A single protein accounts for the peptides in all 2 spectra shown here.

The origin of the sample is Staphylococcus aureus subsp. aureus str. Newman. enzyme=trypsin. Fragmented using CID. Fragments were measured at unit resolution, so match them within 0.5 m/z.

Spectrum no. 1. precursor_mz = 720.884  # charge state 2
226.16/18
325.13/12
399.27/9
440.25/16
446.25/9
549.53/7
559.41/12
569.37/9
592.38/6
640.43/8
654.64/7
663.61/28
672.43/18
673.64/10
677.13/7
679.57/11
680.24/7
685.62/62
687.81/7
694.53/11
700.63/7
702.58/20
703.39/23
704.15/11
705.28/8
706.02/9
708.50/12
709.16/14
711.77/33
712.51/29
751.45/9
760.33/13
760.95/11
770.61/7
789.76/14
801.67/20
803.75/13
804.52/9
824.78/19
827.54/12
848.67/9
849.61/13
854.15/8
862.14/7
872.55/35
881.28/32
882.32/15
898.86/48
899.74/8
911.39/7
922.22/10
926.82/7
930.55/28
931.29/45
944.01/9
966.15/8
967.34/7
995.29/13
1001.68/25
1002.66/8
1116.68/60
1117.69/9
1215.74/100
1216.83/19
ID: PQVDEAELLEGLK - 99%
Fragment matches: y11 at 1215.74 | y10 at 1116.68 | y8 at 872.55 | precursor-H2O++ at 711.77 | y9 at 1001.68 | y7 at 801.67 | y11 13C at 1216.83 | y6 at 672.43 | b2 at 226.16 | b4 at 440.25 | b3 at 325.13 | y5 at 559.41 | b7-H2O at 751.45 | b5 at 569.37 | y10 13C at 1117.69 | y4 at 446.25 | y9 13C at 1002.66 | b6 at 640.43 | y6-H2O at 654.64

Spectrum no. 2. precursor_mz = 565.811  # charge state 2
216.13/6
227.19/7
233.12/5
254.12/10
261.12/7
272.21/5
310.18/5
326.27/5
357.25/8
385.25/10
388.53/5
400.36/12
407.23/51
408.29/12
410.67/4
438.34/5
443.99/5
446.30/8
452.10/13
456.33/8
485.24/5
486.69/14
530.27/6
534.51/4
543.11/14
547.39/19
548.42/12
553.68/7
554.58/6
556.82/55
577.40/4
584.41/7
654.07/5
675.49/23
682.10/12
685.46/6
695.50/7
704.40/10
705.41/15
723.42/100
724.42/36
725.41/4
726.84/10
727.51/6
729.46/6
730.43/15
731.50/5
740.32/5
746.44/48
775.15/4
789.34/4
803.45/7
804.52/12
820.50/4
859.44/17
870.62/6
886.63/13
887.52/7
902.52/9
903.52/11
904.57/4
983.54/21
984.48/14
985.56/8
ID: ASLLAQTNANK - 99%
Fragment matches: precursor-H2O++ at 556.82 | y7 at 746.44 | y6 at 675.49 | y5 at 547.39 | y8 at 859.44 | b4 at 385.25 | b3-H2O at 254.12 | a4 at 357.25 | b5 at 456.33 | y4 at 446.30 | y2 at 261.12 | b6 at 584.41 | b7 at 685.46 | y7-NH3 at 729.46 | b9 at 870.62 | b5-H2O at 438.34 | b3 at 272.21

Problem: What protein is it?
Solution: Probable branched-chain-amino-acid aminotransferase (ilvE, P63512).

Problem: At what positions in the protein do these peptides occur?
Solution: PQVDEAELLEGLK (104-116), ASLLAQTNANK (203-213).

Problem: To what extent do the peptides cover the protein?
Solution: The protein has 358 residues and they cover 24 of them (7%).